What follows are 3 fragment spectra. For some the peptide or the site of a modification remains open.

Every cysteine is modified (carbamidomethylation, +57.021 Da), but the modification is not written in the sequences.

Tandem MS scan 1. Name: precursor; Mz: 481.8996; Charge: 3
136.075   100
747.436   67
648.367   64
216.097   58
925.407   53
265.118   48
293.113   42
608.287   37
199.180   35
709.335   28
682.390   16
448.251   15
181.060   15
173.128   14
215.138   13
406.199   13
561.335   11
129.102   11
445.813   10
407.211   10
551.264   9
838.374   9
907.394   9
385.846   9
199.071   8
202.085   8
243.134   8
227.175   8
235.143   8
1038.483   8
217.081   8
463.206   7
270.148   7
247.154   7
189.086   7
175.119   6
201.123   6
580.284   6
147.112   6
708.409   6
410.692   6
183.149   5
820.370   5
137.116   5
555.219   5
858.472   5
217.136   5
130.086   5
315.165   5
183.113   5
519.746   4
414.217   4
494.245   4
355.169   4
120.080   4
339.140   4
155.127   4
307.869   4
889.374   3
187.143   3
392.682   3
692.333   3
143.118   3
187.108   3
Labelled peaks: 136.075 (immonium Y); 137.116 (y1-H2O); 155.127 (y1); 173.128 (IS-CO internal); 183.113 (IS-H2O internal); 189.086 (SE-CO internal); 199.071 (SE-H2O internal); 199.180 (LI-CO internal); 201.123 (IS internal); 202.085 (GGS internal); 215.138 (EL-CO internal); 216.097 (TGG internal); 217.081 (SE internal); 227.175 (LI internal); 243.134 (EL internal); 265.118 (a2); 270.148 (y2); 293.113 (b2); 339.140 (GGSH internal); 355.169 (y7^2+); 406.199 (b3); 407.211 (y3); 410.692 (y8-H2O^2+); 463.206 (y9^2+); 494.245 (y4); 519.746 (y10^2+); 551.264 (y5); 608.287 (y6); 709.335 (y7); 820.370 (y8-H2O); 838.374 (y8); 907.394 (y9-H2O); 925.407 (y9); 1038.483 (y10)
Best match: YELISETGGSHDK(+8) - 99%
Modified residues: a heavy SILAC label on K13; Calculated mass: 1442.6769 Da; Precursor mass error: +0.1 ppm; Backbone bonds with an ion: 11 of 12; Stretches of unproven order: Y1-E2

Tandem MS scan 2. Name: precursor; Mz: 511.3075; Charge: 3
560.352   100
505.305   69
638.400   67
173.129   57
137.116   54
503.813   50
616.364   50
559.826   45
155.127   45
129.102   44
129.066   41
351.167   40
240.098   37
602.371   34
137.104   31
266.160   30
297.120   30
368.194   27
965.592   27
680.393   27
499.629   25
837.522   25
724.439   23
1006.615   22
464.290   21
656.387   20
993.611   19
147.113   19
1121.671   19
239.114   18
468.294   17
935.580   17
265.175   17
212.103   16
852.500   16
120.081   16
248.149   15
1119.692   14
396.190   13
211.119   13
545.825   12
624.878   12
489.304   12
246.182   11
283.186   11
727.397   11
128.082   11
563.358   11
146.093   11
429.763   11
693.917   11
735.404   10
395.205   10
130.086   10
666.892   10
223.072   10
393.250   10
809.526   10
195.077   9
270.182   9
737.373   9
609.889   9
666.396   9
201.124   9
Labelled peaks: 137.116 (y1-H2O); 155.127 (y1); 239.114 (b2-H2O); 240.098 (b2-NH3); 265.175 (y2-H2O); 266.160 (y2-NH3); 270.182 (GVL internal); 283.186 (y2); 297.120 (b3-NH3); 395.205 (b4-H2O); 396.190 (b4-NH3); 429.763 (b8-H2O^2+); 468.294 (y7^2+); 503.813 (y8^2+); 505.305 (prec-H2O^3+); 559.826 (b10-H2O^2+); 560.352 (y9^2+); 609.889 (y10^2+); 616.364 (b11-H2O^2+); 638.400 (y11^2+); 656.387 (y5); 680.393 (b12-H2O^2+); 693.917 (y12-NH3^2+); 935.580 (y7); 1006.615 (y8); 1119.692 (y9)
Best match: QQGVLALR(+10)PYLQK(+8) - 99%
Modified residues: a heavy SILAC label on R8 and a heavy SILAC label on K13; Calculated mass: 1530.9001 Da; Precursor mass error: +0.4 ppm; Backbone bonds with an ion: 8 of 12; Stretches of unproven order: L7-R8, P9-L11

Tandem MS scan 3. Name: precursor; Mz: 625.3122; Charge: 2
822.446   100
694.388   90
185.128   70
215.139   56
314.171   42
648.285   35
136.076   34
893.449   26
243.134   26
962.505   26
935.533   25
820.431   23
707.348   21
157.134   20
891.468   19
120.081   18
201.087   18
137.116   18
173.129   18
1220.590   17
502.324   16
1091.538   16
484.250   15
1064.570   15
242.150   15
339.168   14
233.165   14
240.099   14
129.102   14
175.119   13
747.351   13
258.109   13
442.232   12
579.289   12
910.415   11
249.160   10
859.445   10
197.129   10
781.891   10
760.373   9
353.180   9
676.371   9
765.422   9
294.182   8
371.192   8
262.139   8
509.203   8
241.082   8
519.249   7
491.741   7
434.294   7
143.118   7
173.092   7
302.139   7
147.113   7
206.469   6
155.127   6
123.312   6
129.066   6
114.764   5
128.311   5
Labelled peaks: no assignments
Best match: no reliable match

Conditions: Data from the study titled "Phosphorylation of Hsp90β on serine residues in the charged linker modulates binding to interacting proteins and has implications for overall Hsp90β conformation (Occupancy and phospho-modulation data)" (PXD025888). This one is from Homo sapiens. Data were collected on Orbitrap Fusion.